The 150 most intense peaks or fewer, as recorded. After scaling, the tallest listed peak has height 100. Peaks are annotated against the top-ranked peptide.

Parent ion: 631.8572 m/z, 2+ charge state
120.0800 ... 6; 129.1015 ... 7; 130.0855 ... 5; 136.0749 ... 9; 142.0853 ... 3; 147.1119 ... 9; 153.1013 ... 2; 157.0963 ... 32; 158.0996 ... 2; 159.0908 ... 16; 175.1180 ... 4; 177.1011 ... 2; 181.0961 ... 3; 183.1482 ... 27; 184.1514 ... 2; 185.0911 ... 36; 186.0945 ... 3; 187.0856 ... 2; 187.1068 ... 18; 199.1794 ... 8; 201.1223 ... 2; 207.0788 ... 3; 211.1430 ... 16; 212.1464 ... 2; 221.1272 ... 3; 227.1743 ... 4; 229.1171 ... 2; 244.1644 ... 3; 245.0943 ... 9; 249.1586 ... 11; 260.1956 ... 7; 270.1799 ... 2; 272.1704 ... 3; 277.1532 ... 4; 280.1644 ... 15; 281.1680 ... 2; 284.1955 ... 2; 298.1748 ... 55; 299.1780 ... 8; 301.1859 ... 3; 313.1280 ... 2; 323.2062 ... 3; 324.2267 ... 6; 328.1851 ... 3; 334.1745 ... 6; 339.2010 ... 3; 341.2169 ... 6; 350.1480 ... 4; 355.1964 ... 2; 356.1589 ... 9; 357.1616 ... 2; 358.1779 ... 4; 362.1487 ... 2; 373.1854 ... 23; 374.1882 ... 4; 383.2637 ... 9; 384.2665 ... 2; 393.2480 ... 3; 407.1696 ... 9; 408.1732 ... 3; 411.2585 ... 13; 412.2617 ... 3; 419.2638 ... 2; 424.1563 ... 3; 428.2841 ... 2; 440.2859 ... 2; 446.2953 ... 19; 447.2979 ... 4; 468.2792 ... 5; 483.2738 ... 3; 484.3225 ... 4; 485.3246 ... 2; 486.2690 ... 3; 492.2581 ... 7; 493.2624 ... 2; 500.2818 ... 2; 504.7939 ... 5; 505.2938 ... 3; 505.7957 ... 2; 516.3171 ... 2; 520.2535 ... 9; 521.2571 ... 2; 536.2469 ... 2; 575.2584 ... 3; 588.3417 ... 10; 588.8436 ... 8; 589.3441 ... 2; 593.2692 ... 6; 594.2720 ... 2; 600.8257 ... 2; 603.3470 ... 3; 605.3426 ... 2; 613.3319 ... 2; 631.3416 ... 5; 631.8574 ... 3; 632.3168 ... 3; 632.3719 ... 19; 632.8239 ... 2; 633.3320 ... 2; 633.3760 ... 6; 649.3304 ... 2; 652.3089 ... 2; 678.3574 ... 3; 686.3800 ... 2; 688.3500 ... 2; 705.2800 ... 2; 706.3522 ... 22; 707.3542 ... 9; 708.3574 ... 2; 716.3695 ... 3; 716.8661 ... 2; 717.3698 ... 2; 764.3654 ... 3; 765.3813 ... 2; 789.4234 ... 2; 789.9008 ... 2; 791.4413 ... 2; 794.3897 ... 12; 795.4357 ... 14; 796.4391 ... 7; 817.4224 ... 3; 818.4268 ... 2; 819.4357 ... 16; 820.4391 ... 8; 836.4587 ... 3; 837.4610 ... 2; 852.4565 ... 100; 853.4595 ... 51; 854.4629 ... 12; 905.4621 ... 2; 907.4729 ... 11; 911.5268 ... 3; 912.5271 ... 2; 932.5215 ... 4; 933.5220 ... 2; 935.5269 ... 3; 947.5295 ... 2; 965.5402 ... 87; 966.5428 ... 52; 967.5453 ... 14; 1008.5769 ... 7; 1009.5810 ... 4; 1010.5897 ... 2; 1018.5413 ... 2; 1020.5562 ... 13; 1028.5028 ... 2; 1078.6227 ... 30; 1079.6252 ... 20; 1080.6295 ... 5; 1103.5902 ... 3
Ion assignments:
129.1015  y1-H2O
130.0855  y1-NH3
136.0749  Y immonium
147.1119  y1
157.0963  a2
158.0996  a2 iso1
159.0908  W immonium
183.1482  internal PI-CO
184.1514  internal PI-CO iso1
185.0911  b2
186.0945  b2 iso1
199.1794  internal IL-CO
211.1430  internal PI
212.1464  internal PI iso1
227.1743  internal IL
260.1956  y2
270.1799  a3
280.1644  b3-H2O
281.1680  b3-H2O iso1
284.1955  internal ILG
298.1748  b3
299.1780  b3 iso1
324.2267  internal PIL
334.1745  internal LGY
350.1480  internal YW
373.1854  internal WK[+58.0055]
374.1882  internal WK[+58.0055] iso1
383.2637  a4
384.2665  a4 iso1
393.2480  b4-H2O
407.1696  internal GYW
408.1732  internal GYW iso1
411.2585  b4
412.2617  b4 iso1
428.2841  y3-H2O
440.2859  a5
446.2953  y3
447.2979  y3 iso1
468.2792  b5
483.2738  y7^2
486.2690  internal WK[+58.0055]I
520.2535  internal LGYW
521.2571  internal LGYW iso1
536.2469  internal YWK[+58.0055]
588.3417  y9^2
588.8436  y9^2 iso1
589.3441  y9^2 iso2
593.2692  internal GYWK[+58.0055]
594.2720  internal GYWK[+58.0055] iso1
613.3319  b6-H2O
631.8574  prec^2
649.3304  internal YWK[+58.0055]I
789.4234  a7
795.4357  y5
796.4391  y5 iso1
817.4224  b7
818.4268  b7 iso1
852.4565  y6
853.4595  y6 iso1
854.4629  y6 iso2
965.5402  y7
966.5428  y7 iso1
967.5453  y7 iso2
1078.6227  y8
1079.6252  y8 iso1
1080.6295  y8 iso2
Best match: SPILGYWK[+58.0055]IK
Assignment confidence: leaning
Neutral mass: 1261.700 Da

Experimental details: This sample is of Mus musculus origin. Sample conditions: material: neutrophils; treatment: fMLP; bait GST-Rac1-G15A; extract: GST-Rac1-G15A pull-down, high-pH reversed-phase fractions. The proteins were cleaved with trypsin. Fragmentation by HCD; spectra measured on Orbitrap Fusion Lumos.